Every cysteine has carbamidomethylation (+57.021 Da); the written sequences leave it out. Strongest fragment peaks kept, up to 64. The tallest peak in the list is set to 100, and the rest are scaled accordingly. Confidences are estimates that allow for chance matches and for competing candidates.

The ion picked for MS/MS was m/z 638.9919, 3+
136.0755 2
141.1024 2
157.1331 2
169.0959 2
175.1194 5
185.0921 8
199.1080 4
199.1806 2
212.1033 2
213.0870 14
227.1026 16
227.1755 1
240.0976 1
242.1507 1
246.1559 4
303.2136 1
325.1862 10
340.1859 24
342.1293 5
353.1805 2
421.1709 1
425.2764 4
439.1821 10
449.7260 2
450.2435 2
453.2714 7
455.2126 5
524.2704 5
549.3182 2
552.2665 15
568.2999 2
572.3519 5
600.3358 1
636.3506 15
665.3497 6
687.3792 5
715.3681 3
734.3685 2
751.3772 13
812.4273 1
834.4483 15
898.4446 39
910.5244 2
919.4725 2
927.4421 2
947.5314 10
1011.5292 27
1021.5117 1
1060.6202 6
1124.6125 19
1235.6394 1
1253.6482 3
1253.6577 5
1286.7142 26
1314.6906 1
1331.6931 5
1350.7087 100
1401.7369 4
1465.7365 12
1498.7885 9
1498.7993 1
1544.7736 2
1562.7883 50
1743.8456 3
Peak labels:
- y11, 1350.7087
- y13, 1562.7883
- y7, 898.4446
- y8, 1011.5292
- y11-64, 1286.7142
- PEL internal, 340.1859
- y9, 1124.6125
- PE internal, 227.1026
- y7-64, 834.4483
- y5, 636.3506
- PDPEL internal, 552.2665
- PD internal, 213.0870
- y6, 751.3772
- a4, 325.1862
- y8-64, 947.5314
- PDPE internal, 439.1821
- y13-64, 1498.7885
- PD-28 internal, 185.0921
- PELI internal, 453.2714
- y9-64, 1060.6202
- PDPELI internal, 665.3497
- DPE internal, 342.1293
- y5-64, 572.3519
- DPEL internal, 455.2126
- y1, 175.1194
- y10, 1253.6577
- y6-64, 687.3792
- y12-64, 1401.7369
- PE-28 internal, 199.1080
- PELIFD internal, 715.3681
- LI-28 internal, 199.1806
- y7(2+), 449.7260
- y13-18, 1544.7736
- a3, 212.1033
- b4, 353.1805
- y4, 549.3182
- GAL internal, 242.1507
- LI internal, 227.1755
- b3, 240.0976
- y2, 303.2136
- y10-18, 1235.6394
- PELIF internal, 600.3358
First choice: [Gln->pyro-Glu]-QGALPDPELIFDSVM[Oxidation]KR
Match confidence: very high
Lower-ranked matches: none found
Mods: cyclisation to pyroglutamate on the N-terminus and oxidation on M15
Chemical formula: C85H135N21O27S
Monoisotopic mass: 1913.9557 Da
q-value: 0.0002
Source protein: Linoleate diol synthase (SMACR_09193, A0A8S9A3N1)
Organism: Sordaria macrospora
Measured neutral mass: 1913.954 Da
Residues the ladder does not order: Q1-A3, P5-D6, V14-M15

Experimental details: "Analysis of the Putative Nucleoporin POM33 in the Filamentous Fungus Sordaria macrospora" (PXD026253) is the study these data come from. The sample was taken from Sordaria macrospora. The sample: material: mycelium; medium: biomalt maize medium (BMM), liquid; time: 3 days growth; extract: anti-TagRFP-T pulldown, in-gel tryptic digest. Cleavage enzyme: trypsin. Spectra were acquired on Q Exactive HF. Charge deconvolution was applied to those fragments whose charge was readable.